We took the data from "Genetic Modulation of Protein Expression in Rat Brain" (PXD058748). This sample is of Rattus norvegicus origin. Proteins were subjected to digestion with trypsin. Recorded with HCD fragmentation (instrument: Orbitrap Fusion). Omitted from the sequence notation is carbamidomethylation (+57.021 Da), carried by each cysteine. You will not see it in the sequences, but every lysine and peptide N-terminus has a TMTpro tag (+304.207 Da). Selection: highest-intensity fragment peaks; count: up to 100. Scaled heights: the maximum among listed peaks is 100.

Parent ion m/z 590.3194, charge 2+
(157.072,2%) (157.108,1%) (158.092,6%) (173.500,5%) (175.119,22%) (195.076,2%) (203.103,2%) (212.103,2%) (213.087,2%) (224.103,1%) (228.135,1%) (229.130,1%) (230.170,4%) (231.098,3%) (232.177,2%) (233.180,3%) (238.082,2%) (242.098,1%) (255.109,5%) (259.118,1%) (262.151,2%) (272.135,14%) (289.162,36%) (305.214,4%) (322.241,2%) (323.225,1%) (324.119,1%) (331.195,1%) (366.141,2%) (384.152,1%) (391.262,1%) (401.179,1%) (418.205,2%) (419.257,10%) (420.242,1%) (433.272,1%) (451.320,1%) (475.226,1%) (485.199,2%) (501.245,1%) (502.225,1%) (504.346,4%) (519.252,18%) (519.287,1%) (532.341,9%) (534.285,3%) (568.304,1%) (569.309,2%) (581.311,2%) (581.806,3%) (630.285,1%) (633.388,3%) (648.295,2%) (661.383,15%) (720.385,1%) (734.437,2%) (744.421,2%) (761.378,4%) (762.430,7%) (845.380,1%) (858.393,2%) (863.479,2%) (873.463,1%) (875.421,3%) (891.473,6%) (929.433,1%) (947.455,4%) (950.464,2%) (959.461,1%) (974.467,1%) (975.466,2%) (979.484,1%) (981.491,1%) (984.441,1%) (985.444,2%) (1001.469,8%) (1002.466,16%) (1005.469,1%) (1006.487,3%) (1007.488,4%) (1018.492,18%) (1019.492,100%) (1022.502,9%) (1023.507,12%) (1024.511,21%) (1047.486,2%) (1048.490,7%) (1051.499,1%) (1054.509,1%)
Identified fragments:
| m/z | ion |
|---|---|
| 175.119 | y1 +R |
| 289.162 | y2 +N |
| 418.205 | y3 +E |
| 519.252 | y4 +T |
| 648.295 | y5 +E |
| 761.378 | y6 +L |
| 419.257 | b1 +N |
| 532.341 | b2 +L |
| 661.383 | b3 +E |
| 762.430 | b4 +T |
| 891.473 | b5 +E |
| 157.108 | y1-H2O |
| 158.092 | y1-NH3 |
| 272.135 | y2-NH3 |
| 401.179 | y3-NH3 |
| 501.245 | y4-H2O |
| 502.225 | y4-NH3 |
| 630.285 | y5-H2O |
| 744.421 | b4-H2O |
| 873.463 | b5-H2O |
| 391.262 | a1 |
| 504.346 | a2 |
| 633.388 | a3 |
| 734.437 | a4 |
| 863.479 | a5 |
| 581.311 | precursor-H2O++ |
| 581.806 | precursor-NH3++ |
| 305.214 | cleaved tag |
Matches:
1. NLETENR 0.99
Molecular formula: C42[13C]7H83N13[15N]2O18
Monoisotopic mass: 1178.6216 Da
Error: +2.2 ppm
Share of listed intensity explained: 38%
Cleavages seen: 6 of 6
Protein: Keratin, type I cytoskeletal 18 (Krt18, Q5BJY9)
Species: Rattus norvegicus